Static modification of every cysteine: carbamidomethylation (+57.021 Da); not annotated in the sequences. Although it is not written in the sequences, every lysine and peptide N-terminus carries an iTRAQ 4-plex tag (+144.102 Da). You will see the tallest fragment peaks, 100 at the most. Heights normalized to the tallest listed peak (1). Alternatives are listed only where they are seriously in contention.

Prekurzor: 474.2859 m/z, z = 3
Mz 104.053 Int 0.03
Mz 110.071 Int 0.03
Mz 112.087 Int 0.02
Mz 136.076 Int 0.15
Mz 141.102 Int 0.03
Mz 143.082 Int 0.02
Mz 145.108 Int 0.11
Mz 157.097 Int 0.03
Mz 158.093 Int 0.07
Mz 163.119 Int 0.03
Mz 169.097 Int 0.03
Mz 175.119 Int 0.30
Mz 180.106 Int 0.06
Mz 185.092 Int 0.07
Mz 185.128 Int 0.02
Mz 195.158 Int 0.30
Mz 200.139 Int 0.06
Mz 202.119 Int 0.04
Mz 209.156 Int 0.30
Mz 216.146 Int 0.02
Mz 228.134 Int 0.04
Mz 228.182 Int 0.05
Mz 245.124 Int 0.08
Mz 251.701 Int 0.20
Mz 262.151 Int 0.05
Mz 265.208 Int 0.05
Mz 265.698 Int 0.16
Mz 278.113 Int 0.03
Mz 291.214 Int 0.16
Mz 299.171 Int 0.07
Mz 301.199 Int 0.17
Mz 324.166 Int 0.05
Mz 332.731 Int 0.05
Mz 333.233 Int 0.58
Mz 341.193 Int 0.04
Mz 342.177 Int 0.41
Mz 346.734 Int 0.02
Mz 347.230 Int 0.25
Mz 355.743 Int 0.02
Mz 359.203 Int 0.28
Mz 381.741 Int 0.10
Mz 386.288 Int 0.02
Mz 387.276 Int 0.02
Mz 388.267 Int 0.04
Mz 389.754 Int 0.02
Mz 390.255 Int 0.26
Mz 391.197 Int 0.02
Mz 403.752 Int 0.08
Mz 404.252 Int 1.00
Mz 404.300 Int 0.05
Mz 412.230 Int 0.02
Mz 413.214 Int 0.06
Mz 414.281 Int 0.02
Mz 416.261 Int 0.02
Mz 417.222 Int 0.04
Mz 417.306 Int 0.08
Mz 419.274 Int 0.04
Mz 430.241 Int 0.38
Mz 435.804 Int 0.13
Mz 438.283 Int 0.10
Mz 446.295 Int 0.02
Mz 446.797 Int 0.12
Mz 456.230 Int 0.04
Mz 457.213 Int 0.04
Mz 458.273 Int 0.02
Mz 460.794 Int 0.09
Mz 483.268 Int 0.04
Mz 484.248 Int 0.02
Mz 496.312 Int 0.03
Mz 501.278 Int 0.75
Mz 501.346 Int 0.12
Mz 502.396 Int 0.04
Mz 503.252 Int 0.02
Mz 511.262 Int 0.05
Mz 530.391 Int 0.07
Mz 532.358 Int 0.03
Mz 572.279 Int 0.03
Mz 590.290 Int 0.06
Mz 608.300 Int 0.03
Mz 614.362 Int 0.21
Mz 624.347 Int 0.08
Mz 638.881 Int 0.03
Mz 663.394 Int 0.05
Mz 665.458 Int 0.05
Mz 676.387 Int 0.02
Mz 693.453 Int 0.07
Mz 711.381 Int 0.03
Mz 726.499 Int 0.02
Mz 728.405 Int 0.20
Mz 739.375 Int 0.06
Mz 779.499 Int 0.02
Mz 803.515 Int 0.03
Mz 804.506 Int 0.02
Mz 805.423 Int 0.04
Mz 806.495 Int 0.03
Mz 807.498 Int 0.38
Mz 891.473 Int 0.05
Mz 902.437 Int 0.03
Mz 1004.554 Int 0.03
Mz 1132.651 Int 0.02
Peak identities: 404.25 -> b4^2+; 501.28 -> y5; 342.18 -> y3-NH3; 430.24 -> y4; 807.50 -> b4; 175.12 -> y1; 209.16 -> b1^2+; 359.20 -> y3; 347.23 -> b3^2+; 614.36 -> y6; 728.41 -> y7; 265.70 -> b2^2+; 136.08 -> imm Y; 145.11 -> cleaved tag; 460.79 -> b5^2+; 245.12 -> y2-NH3; 417.31 -> b1; 530.39 -> b2; 158.09 -> y1-NH3; 299.17 -> y6-NH3^2+; 693.45 -> b3; 185.09 -> int. PS; 413.21 -> y4-NH3; 180.11 -> y3^2+; 200.14 -> int. NI-CO; 891.47 -> y8; 262.15 -> y2; 665.46 -> a3; 483.27 -> y5-H2O; 502.40 -> a2; 341.19 -> y3-H2O; 228.13 -> int. NI; 711.38 -> y7-NH3; 1004.55 -> y9; 496.31 -> b6^2+; 278.11 -> int. YN; 141.10 -> int. AP-CO; 157.10 -> int. PS-CO; 169.10 -> int. AP; 112.09 -> imm R-NH3; 391.20 -> int. LYN; 143.08 -> int. AA; 412.23 -> y4-H2O; 779.50 -> a4; 484.25 -> y5-NH3; 185.13 -> int. IA
Proposed sequence: KLYNIAAPSR, confident, 99%
PTMs: only the fixed ones
Precursor error: -5.8 ppm
Bond coverage: 9 of 9
From protein: Lysophosphatidylserine lipase ABHD12 (Abhd12, Q99LR1)
Order not fixed by the main ion series: none

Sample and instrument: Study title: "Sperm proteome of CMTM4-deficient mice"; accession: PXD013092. Source species: Mus musculus. The sample: material: sperm; itraq mix: Cmtm4 knockout and wild type. Enzymatic digestion was performed using trypsin. The data come from Q Exactive.